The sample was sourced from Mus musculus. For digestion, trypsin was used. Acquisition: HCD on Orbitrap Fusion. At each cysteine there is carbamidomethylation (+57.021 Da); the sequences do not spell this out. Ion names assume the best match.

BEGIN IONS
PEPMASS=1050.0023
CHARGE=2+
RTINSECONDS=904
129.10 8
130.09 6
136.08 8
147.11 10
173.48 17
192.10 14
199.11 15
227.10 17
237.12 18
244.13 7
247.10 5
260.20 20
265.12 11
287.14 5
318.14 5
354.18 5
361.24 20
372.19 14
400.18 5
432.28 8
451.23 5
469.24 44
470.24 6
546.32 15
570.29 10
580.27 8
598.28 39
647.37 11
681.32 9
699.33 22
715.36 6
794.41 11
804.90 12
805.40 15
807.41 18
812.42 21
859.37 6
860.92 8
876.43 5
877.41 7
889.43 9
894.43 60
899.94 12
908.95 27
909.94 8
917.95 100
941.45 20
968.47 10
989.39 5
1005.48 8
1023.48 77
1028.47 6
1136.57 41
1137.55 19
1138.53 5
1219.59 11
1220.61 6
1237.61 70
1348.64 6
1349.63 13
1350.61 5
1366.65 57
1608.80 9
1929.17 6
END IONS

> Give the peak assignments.
y1 +K = 147.11, y2 +L = 260.20, y3 +T = 361.24, y4 +A = 432.28, y5 +N = 546.32, y6 +T = 647.37, y7 +C = 807.41, y8 +S = 894.43, y9 +E = 1023.48, y10 +L = 1136.57, y11 +T = 1237.61, y12 +E = 1366.65, y13 +K(gg) = 1608.80, y13^2 = 804.90, y15^2 +PE = 917.95, y16^2 +T = 968.47, b2 +YT = 265.12, y1-H2O = 129.10, y1-NH3 = 130.09, y8-H2O = 876.43, y8-NH3 = 877.41, y11-H2O = 1219.59, y12-H2O = 1348.64, y12-NH3 = 1349.63, y15-H2O^2 = 908.95, b2-H2O = 247.10, a2 = 237.12, int(TP) = 199.11, int(PE) = 227.10, int(TNA) = 287.14, int(EK(gg)-H2O) = 354.18, int(EK(gg)) = 372.19, int(PEK(gg)-H2O) = 451.23, int(PEK(gg)) = 469.24, int(TPEK(gg)) = 570.29, int(PEK(gg)E) = 598.28, int(PEK(gg)ET) = 699.33, imm Y = 136.08, y13^2 M+1 = 805.40

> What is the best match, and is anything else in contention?
YTPEK(gg)ETLESCTNATLK
Probability: 0.99

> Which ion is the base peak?
Ion y15^2 is the peak at m/z 917.95: the last 15 residues (PEKETLESCTNATLK), charge 2+.